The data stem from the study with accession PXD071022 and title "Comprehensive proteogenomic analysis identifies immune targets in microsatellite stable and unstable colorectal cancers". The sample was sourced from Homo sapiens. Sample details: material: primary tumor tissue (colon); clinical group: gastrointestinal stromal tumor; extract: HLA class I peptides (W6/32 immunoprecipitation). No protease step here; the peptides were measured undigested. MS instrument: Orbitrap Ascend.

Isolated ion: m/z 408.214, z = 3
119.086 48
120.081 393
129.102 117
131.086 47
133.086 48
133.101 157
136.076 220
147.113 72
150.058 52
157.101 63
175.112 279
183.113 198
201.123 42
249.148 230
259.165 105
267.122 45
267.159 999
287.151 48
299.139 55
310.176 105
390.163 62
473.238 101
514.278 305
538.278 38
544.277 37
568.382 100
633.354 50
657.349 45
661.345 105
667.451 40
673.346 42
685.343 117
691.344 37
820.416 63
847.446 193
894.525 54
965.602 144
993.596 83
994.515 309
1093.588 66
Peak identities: F immonium at 120.081 | y1-H2O at 129.102 | Y immonium at 136.076 | y1 at 147.113 | a2 at 201.123 | y2 at 310.176 | y3 at 473.238 | b4-H2O at 514.278 | internal-RFAY at 538.278 | y4 at 544.277 | b5-H2O at 661.345 | y5 at 691.344 | y6 at 847.446 | y7 at 994.515 | y8 at 1093.588
ID: EVFRFAYYK
Reliability: 99%
Other candidates: -
PTMs: none
Molecular formula: C61H83N13O14
Share of listed intensity explained: 40%
Bond coverage: 8 of 8
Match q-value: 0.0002
Organism: Homo sapiens
Neutral mass: 1221.620 Da